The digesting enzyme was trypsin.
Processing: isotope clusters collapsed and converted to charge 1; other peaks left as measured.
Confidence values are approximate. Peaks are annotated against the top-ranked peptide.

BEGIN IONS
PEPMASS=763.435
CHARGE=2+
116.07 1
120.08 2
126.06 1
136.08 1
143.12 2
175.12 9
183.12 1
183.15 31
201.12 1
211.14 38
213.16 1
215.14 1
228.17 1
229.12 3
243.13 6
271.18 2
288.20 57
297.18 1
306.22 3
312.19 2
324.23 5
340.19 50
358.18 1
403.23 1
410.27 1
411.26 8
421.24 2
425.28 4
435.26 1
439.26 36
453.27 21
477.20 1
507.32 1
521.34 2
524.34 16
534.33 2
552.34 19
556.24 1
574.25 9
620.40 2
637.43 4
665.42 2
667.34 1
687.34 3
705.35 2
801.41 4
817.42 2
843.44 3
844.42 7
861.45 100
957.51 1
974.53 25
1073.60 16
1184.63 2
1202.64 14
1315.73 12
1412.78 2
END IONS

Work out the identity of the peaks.
175.12 y1, 288.20 y2, 403.23 y3, 667.34 y5, 861.45 y7, 974.53 y8, 1073.60 y9, 1202.64 y10, 1315.73 y11, 1412.78 y12, 211.14 b2, 324.23 b3, 453.27 b4, 552.34 b5, 665.42 b6, 271.18 y2-NH3, 843.44 y7-H2O, 844.42 y7-NH3, 957.51 y8-NH3, 1184.63 y10-H2O, 306.22 b3-H2O, 435.26 b4-H2O, 534.33 b5-H2O, 183.15 a2, 425.28 a4, 524.34 a5, 637.43 a6, 201.12 internal EV-CO, 213.16 internal VL, 215.14 internal LE-CO, 229.12 internal EV, 243.13 internal LE, 340.19 internal PLE, 358.18 internal PPY, 439.26 internal PLEV, 477.20 internal PYTD, 574.25 internal PPYTD, 687.34 internal PPYTDI, 136.08 Y immonium

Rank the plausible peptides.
{"IPLEVLPPYTDIR": "99%"}

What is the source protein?
CWF19-like protein 1 (LOC118266461, A0A2H1WV96, Spodoptera frugiperda), residues 435 to 447.

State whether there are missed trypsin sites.
No missed sites.